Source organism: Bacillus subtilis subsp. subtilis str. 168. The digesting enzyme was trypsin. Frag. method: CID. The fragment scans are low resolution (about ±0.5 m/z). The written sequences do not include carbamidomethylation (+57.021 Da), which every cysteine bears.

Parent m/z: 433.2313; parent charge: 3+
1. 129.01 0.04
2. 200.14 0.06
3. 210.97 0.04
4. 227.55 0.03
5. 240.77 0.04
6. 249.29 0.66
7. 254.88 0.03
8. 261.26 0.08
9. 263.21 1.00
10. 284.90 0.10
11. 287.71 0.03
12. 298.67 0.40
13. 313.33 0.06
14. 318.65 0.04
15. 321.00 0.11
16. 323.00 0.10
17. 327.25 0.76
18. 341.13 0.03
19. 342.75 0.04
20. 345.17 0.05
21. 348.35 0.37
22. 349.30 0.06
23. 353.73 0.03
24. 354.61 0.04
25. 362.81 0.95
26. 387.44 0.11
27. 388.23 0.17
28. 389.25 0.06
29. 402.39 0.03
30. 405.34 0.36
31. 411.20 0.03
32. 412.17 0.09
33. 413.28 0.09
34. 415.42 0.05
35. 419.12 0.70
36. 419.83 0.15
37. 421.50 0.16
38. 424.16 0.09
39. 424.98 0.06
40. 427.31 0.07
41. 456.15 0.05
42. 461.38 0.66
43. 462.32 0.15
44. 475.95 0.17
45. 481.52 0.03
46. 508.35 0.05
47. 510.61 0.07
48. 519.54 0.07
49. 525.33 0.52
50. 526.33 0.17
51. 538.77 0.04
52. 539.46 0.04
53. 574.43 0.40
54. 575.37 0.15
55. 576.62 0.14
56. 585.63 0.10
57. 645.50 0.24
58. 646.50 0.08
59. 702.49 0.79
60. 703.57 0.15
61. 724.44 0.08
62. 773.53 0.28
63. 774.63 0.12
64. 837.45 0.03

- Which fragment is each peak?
  b4(2+): 263.21
b7(2+): 362.81
y8: 702.49
b6(2+): 327.25
b8(2+): 419.12
y5: 461.38
b4: 525.33
y6: 574.43
b5(2+): 298.67
y4: 348.35
y9: 773.53
y7: 645.50
b9(2+): 475.95
b3: 388.23
b4 iso1: 526.33
y5 iso1: 462.32
y6 iso1: 575.37
y8 iso1: 703.57
b12(2+): 576.62
y9 iso1: 774.63
y9(2+): 387.44
y7 iso1: 646.50
y3: 261.26
b7: 724.44
b10(2+): 519.54
b3 iso1: 389.25
b1: 200.14
b4-NH3: 508.35
y6(2+): 287.71
b8: 837.45

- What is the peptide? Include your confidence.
  [Carbamyl]-RMGHAGAIISGGK (fairly high, 85%)

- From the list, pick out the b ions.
  b1, b3, b4, b5, b6, b7, b8, b9, b10 and b12.

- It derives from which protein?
  Succinate--CoA ligase [ADP-forming] subunit alpha (sucD, P80865), residues 244 to 256.

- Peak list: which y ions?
  y3, y4, y5, y6, y7, y8 and y9.

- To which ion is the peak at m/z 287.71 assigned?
  The ion at m/z 287.71 is y6(2+), corresponding to the last 6 residues (IISGGK), charge 2+.